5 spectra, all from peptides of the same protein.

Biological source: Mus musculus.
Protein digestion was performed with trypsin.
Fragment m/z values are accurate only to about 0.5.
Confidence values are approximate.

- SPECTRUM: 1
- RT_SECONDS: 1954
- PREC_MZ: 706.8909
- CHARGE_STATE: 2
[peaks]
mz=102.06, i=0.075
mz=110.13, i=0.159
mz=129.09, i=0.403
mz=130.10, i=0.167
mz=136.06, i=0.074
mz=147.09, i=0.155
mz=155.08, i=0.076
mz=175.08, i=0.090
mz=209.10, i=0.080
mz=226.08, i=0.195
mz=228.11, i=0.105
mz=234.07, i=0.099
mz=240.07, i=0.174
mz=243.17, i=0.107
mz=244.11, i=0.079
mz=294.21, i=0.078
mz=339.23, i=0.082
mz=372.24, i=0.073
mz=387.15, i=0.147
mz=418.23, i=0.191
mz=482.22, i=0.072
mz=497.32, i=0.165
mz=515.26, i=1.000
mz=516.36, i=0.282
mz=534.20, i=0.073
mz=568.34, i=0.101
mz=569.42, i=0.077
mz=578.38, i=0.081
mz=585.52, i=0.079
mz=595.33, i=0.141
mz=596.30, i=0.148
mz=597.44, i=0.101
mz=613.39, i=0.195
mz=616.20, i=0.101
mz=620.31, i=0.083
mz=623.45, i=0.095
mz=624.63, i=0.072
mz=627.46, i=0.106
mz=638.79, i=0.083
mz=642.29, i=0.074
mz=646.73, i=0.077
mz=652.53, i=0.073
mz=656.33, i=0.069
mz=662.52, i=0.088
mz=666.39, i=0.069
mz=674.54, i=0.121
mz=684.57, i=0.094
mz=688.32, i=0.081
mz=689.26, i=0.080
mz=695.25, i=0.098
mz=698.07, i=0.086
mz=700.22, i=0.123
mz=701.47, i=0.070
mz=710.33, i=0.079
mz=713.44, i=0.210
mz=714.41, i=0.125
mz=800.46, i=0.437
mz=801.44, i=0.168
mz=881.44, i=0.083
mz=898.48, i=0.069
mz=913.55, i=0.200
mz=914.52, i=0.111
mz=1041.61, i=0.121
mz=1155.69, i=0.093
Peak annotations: y1 = 147.09, y2 = 234.07, y4 = 418.23, y5 = 515.26, y6 = 616.20, y7 = 713.44, y8 = 800.46, y9 = 913.55, y10 = 1041.61, y11 = 1155.69, y11 2+ = 578.38, b4 = 372.24, b6 = 613.39, b9 = 898.48, y1-H2O = 129.09, y5-H2O = 497.32, b3-H2O = 240.07, b5-H2O = 482.22, b6-H2O = 595.33, b6-NH3 = 596.30, b9-NH3 = 881.44, a6 = 585.52, precursor-H2O 2+ = 698.07, y5 isotope = 516.36, y7 isotope = 714.41, y8 isotope = 801.44, y9 isotope = 914.52
Candidate: GSLNKLSPTPPSSK, 0.99

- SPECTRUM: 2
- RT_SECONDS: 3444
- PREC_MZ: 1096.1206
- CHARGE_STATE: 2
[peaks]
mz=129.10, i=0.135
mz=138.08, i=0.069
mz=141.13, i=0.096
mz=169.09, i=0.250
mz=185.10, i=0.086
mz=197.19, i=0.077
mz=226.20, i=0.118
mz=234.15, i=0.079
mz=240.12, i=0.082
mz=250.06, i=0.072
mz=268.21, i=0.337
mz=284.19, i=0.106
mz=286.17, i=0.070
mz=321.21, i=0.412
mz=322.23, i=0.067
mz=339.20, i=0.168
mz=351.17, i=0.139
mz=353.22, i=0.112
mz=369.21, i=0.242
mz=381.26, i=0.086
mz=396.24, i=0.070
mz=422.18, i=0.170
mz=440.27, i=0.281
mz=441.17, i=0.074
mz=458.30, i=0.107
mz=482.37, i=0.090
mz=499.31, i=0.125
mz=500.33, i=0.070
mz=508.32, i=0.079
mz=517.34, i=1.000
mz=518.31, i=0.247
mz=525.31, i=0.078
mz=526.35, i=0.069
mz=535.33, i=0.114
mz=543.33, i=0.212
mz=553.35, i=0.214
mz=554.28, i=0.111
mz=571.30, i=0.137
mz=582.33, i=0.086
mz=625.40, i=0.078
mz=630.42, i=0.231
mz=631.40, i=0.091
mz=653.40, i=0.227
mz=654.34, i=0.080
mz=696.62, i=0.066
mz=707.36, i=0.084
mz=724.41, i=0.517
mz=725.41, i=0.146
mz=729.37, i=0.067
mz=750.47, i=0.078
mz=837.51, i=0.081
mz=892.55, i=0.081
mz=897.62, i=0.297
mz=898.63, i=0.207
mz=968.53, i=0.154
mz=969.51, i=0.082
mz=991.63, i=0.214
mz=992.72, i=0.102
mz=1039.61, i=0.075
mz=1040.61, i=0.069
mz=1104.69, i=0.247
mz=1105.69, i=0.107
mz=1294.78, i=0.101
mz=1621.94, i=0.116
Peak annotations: y2 = 234.15, y3 = 321.21, y5 = 517.34, y6 = 630.42, y7 = 729.37, y9 = 897.62, y10 = 968.53, b2 = 169.09, b5 = 458.30, b6 = 571.30, b13 = 1294.78, b14 2+ = 696.62, y1-H2O = 129.10, y5-H2O = 499.31, b4-H2O = 339.20, b5-H2O = 440.27, b6-H2O = 553.35, a2 = 141.13, a6 = 543.33, b5-H2O isotope = 441.17, y5 isotope = 518.31, y6 isotope = 631.40, y9 isotope = 898.63, y10 isotope = 969.51
Candidate: APSTTIPKENLAAPAVLPVSSK, 0.99

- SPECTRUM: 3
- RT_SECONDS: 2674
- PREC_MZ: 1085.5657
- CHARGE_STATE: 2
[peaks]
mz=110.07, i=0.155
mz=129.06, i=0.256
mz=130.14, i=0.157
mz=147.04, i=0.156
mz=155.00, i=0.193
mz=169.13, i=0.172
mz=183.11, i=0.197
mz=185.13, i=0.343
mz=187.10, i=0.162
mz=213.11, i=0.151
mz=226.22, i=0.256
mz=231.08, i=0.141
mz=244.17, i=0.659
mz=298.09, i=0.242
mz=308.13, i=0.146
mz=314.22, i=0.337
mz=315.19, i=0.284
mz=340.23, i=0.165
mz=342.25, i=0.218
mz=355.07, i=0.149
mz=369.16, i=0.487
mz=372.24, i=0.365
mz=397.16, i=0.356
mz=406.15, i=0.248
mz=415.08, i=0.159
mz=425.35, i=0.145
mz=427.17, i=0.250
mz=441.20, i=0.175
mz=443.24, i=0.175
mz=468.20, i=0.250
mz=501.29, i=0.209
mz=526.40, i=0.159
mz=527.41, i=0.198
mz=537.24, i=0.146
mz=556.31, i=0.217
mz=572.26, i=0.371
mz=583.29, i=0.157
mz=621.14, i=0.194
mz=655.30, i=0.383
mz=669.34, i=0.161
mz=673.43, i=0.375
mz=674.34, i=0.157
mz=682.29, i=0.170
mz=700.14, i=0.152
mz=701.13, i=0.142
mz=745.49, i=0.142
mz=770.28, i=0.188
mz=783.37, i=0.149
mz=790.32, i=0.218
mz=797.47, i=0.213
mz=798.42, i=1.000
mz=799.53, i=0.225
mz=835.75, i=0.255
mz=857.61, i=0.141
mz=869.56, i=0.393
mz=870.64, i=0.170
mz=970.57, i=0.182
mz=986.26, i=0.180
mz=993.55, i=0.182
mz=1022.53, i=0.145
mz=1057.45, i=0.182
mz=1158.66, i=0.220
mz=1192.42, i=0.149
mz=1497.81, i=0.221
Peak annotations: y1 = 147.04, y2 = 244.17, y3 = 315.19, y4 = 372.24, y5 = 501.29, y8 = 798.42, y9 = 869.56, y10 = 970.57, y11 = 1057.45, y12 = 1158.66, y15 = 1497.81, y20 2+ = 986.26, b4 = 342.25, b5 = 443.24, b6 = 572.26, b7 = 673.43, b8 = 770.28, y1-H2O = 129.06, y2-H2O = 226.22, b2-NH3 = 183.11, b5-H2O = 425.35, b7-H2O = 655.30, a4 = 314.22, b7 isotope = 674.34, y8 isotope = 799.53, y9 isotope = 870.64
Candidate: KAAATETPIETSTAPSLEGAPK, 0.99

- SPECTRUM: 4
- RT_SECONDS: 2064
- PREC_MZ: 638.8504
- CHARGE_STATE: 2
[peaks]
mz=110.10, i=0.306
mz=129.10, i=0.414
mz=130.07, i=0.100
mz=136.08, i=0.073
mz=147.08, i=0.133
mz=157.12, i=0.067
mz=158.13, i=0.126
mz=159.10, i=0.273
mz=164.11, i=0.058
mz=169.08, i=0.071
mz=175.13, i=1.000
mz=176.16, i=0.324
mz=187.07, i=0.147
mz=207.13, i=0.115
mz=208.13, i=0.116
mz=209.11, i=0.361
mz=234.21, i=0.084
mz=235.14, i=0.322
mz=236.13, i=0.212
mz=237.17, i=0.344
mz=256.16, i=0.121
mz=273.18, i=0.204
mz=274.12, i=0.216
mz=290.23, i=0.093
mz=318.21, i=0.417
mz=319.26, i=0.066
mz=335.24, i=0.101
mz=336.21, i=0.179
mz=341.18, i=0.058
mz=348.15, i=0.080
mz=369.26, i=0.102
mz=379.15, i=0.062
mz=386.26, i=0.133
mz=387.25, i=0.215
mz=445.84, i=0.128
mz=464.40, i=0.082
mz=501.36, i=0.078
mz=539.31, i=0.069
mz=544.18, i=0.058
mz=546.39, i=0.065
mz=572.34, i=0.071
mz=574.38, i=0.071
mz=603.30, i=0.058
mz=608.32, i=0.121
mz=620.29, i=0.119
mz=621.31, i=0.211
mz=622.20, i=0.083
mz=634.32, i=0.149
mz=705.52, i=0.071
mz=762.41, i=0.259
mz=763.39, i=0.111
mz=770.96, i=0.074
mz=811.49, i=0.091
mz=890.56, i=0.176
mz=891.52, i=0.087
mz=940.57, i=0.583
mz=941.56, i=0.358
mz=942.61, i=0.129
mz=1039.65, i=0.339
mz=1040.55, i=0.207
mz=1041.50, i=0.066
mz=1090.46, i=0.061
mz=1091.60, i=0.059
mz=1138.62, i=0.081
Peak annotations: y1 = 147.08, y2 = 234.21, y3 = 335.24, y6 = 634.32, y8 = 762.41, y9 = 890.56, y9 2+ = 445.84, y11 = 1090.46, b2 = 187.07, b3 = 274.12, b4 = 387.25, b6 = 572.34, b9 = 811.49, y1-H2O = 129.10, b2-H2O = 169.08, b3-H2O = 256.16, b4-H2O = 369.26, a2 = 159.10, y8 isotope = 763.39, y9 isotope = 891.52
Candidate: SVSLKGAPAMTSK, 0.99

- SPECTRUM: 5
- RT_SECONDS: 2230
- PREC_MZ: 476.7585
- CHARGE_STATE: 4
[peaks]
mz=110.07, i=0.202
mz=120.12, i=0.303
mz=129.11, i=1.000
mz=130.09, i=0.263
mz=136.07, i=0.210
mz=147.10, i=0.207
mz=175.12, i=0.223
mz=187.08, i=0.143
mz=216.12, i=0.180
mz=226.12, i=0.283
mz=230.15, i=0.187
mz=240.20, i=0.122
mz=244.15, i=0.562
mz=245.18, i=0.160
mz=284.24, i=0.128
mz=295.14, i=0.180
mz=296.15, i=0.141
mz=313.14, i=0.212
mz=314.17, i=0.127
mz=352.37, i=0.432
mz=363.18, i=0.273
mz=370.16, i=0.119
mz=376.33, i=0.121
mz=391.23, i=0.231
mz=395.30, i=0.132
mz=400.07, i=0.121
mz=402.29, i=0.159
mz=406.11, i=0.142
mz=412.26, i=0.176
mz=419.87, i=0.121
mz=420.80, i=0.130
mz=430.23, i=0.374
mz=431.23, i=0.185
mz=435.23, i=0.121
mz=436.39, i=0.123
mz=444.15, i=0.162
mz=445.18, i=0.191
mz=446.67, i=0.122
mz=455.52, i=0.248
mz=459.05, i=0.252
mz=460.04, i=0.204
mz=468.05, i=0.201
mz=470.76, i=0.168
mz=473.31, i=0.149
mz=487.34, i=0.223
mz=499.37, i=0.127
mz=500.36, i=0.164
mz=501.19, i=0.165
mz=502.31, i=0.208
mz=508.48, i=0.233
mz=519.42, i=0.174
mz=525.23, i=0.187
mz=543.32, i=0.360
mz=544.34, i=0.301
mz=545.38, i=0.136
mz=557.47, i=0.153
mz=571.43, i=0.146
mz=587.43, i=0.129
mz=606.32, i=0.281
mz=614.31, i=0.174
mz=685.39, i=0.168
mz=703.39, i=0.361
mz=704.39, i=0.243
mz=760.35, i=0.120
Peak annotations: y1 = 147.10, y2 = 244.15, y3 = 391.23, y4 = 519.42, y5 = 606.32, y6 = 703.39, y6 2+ = 352.37, b4 = 430.23, b5 = 543.32, b6 = 614.31, b7 = 685.39, b10 2+ = 508.48, y1-H2O = 129.11, y2-H2O = 226.12, y4-NH3 = 502.31, b4-H2O = 412.26, Imm-F = 120.12
Candidate: KATEIAASKDVSPSQFPK, 0.99

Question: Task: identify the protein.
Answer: Nascent polypeptide-associated complex subunit alpha, muscle-specific form (Naca, P70670).